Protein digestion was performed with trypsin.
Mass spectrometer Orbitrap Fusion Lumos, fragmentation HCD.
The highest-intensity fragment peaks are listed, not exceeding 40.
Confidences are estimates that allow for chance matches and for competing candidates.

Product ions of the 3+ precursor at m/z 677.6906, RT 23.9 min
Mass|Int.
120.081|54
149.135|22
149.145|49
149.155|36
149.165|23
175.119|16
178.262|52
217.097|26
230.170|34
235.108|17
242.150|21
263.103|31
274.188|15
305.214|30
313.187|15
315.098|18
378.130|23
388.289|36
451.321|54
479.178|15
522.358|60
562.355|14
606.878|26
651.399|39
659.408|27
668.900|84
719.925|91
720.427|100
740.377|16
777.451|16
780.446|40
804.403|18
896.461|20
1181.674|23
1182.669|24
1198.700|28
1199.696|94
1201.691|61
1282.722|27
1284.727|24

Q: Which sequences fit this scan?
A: FDDTNPEK[TMTpro]EEAK[TMTpro] - confident, 99%

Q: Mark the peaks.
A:
y1: 451.321
y2: 522.358
y3: 651.399
y4: 780.446
y5^2+: 606.878
y7^2+: 719.925
b2: 263.103
b3: 378.130
b4: 479.178
a2: 235.108
internal PEK[TMTpro]: 659.408
imm. F: 120.081
cleaved tag: 305.214
y7^2+ iso1: 720.427

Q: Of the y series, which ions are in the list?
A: y1, y2, y3, y4, y5 and y7.

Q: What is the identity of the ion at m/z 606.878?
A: mz=606.878; ion=y5^2+; description=the last 5 residues (KEEAK), charge 2+